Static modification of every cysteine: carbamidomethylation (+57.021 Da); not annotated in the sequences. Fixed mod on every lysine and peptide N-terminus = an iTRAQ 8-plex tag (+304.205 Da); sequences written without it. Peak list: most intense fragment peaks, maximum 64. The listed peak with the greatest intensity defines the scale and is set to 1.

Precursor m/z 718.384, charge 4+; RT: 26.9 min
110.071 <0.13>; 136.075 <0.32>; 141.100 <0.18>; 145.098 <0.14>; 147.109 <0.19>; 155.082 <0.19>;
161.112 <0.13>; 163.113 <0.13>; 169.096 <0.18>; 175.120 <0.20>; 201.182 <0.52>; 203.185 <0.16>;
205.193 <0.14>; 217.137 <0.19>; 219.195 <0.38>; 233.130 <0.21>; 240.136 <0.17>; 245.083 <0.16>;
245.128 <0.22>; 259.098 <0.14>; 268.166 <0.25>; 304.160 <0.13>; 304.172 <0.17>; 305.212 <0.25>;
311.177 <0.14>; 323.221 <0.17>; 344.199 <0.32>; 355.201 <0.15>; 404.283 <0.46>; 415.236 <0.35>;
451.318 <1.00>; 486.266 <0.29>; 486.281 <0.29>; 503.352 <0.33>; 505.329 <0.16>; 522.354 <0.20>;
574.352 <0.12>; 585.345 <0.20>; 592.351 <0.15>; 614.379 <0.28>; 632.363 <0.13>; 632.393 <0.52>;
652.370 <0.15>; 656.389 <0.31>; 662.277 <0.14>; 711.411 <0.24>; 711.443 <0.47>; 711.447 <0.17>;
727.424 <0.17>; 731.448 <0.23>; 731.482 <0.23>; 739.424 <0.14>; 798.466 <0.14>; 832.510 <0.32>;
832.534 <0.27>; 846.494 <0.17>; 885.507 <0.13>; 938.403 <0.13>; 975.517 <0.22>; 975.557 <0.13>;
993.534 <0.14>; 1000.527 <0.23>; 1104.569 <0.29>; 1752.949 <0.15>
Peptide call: VVEVN[Deamidated]EELNSSPGLVNSSPYK - 0.98
Calculated monoisotopic mass: 2869.5170 Da
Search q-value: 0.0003
Species: Arachis hypogaea
Residues the ladder does not order: L8-N16
Fragment matches:
mz,ion
136.075,immonium Y
268.166,int PGL
305.212,intact tag
355.201,int SPGL
404.283,b1
451.318,y1
503.352,b2
614.379,y2
632.393,b3
711.443,y3
731.448,b4
798.466,y4
846.494,b5
885.507,y5
975.517,b6
1104.569,b7

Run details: Organism(s): Arachis hypogaea. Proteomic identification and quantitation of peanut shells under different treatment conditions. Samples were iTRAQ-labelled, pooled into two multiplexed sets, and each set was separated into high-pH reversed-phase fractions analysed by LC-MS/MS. Conditions of this sample: run type: fraction series; material: shell; extract: high-pH reversed-phase peptide fraction; itraq channels: mixed treatment conditions. Enzyme used for proteolysis: trypsin. What were the spectra measured on? TripleTOF 5600.